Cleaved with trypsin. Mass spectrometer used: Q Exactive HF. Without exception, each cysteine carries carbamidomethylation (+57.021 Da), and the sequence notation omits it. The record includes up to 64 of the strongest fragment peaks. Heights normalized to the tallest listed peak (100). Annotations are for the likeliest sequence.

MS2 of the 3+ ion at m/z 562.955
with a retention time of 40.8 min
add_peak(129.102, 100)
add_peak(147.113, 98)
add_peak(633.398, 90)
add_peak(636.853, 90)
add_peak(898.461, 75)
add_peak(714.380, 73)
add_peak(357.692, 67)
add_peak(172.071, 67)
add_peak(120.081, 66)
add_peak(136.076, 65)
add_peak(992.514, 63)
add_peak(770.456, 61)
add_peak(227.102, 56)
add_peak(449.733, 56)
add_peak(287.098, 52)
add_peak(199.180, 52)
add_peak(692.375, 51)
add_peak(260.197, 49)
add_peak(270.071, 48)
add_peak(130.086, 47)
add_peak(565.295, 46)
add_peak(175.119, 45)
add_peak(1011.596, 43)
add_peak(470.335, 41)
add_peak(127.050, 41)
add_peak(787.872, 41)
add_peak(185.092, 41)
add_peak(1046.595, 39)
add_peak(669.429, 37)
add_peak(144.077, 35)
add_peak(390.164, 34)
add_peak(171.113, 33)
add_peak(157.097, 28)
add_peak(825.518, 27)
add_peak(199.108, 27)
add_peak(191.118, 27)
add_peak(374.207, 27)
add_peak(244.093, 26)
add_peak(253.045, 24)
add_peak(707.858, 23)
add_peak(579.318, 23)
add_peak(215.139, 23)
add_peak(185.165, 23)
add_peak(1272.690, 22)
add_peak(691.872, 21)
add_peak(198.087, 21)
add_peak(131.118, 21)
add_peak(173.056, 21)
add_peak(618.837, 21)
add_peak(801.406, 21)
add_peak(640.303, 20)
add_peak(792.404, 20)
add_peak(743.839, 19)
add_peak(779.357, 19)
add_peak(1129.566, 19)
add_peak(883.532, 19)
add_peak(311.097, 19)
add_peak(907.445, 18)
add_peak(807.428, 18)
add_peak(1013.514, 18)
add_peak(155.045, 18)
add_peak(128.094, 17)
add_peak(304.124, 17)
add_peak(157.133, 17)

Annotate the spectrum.
129.102: y1-H2O | 130.086: y1-NH3 | 136.076: imm Y | 144.077: a2 | 147.113: y1 | 155.045: b2-NH3 | 172.071: b2 | 260.197: y2 | 270.071: b3-NH3 | 287.098: b3 | 374.207: int PYL | 390.164: int PEY | 579.318: y9-H2O²⁺ | 633.398: y5 | 636.853: y10²⁺ | 691.872: y11-H2O²⁺ | 692.375: y11-NH3²⁺ | 770.456: y6 | 883.532: y7 | 1046.595: y8 | 1272.690: y10

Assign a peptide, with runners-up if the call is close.
NGDQPEYIHPYLIK
Estimated confidence: 0.99

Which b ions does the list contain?
b2 and b3.

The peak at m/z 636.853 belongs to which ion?
The ion y10²⁺ accounts for m/z 636.853: the last 10 residues (PEYIHPYLIK), charge 2+.

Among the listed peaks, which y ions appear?
y1, y2, y5, y6, y7, y8 and y10.